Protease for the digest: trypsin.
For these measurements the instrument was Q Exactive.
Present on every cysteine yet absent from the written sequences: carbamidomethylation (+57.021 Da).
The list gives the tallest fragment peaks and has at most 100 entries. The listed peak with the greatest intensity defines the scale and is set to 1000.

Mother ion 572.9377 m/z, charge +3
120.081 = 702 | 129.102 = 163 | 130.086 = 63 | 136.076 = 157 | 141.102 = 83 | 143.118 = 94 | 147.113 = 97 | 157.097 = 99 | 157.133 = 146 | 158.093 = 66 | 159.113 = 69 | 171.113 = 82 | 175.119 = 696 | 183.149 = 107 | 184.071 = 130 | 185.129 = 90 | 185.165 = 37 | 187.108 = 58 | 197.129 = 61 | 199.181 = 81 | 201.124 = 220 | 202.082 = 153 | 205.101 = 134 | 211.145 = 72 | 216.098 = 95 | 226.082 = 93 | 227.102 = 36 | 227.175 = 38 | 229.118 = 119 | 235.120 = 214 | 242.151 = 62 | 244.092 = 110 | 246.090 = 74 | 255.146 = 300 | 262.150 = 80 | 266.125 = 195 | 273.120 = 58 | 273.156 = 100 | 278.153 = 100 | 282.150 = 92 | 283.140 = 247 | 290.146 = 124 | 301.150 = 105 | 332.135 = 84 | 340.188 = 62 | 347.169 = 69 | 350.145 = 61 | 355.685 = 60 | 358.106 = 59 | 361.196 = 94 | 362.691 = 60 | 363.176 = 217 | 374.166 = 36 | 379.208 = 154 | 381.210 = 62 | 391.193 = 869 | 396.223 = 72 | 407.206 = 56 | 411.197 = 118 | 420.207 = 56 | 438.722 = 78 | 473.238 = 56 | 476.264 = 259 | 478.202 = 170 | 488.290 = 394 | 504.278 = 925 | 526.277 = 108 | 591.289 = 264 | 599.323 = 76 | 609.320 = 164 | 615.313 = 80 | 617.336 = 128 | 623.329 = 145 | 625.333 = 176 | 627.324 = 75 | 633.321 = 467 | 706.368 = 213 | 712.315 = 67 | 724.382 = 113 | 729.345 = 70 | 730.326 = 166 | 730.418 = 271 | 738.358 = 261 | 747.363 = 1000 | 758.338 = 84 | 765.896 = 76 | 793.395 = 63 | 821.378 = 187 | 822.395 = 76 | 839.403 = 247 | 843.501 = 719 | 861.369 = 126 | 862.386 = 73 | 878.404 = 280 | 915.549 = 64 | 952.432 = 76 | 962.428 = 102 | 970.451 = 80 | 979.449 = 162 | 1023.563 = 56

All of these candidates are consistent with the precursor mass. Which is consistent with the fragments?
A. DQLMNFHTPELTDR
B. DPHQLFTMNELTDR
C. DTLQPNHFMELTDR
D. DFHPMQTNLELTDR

B, which is DPHQLFTMNELTDR.

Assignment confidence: 99%
Fragment matches: {"y1": 175.119, "y2": 290.146, "y3": 391.193, "y4": 504.278, "y5": 633.321, "y6": 747.363, "y7": 878.404, "y8": 979.449, "b3": 350.145, "b4": 478.202, "b5": 591.289, "b6": 738.358, "b7": 839.403, "b7++": 420.207, "b8": 970.451, "y1-NH3": 158.093, "y2-NH3": 273.120, "y3-NH3": 374.166, "y5-H2O": 615.313, "y8-NH3": 962.428, "b3-H2O": 332.135, "b7-H2O++": 411.197, "b8-H2O": 952.432, "internal-NE-CO": 216.098, "internal-NE-H2O": 226.082, "internal-PH": 235.120, "internal-QL": 242.151, "internal-NE": 244.092, "internal-MN": 246.090, "internal-HQ": 266.125, "internal-PHQ": 363.176, "internal-HQL": 379.208, "internal-PHQL": 476.264, "internal-HQLF": 526.277, "internal-PHQLF": 623.329, "internal-PHQLFT": 724.382, "imm F": 120.081}